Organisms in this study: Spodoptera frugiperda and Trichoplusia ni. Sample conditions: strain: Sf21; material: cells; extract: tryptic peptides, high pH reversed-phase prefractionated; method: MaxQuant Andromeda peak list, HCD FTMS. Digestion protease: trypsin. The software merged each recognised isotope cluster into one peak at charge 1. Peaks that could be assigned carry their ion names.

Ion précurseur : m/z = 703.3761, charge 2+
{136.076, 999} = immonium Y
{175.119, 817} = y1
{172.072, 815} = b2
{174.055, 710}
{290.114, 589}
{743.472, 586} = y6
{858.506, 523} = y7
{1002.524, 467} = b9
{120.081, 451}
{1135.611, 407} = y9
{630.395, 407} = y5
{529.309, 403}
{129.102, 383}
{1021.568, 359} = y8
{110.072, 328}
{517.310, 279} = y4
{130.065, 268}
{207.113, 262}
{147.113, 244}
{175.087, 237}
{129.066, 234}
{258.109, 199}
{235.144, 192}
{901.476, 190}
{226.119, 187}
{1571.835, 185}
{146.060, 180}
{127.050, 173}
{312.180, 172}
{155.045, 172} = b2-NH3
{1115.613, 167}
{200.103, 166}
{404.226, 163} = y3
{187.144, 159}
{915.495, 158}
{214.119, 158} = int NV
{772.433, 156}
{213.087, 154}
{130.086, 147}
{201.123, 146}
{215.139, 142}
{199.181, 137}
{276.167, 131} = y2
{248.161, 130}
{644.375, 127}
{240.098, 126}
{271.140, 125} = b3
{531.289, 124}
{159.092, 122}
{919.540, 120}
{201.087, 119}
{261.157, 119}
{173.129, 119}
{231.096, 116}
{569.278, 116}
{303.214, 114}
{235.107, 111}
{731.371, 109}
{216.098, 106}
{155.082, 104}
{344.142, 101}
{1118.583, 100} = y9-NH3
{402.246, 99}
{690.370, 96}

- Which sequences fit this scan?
  GNVNYDILLQTR
Assignment confidence: very high

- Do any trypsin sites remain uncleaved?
  Count: 0.

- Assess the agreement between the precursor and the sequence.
  We calculate m/z 703.3753, so the error is +1.1 ppm.

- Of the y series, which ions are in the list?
  y1, y2, y3, y4, y5, y6, y7, y8 and y9.

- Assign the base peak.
  The ion immonium Y accounts for m/z 136.076: the immonium ion of tyrosine.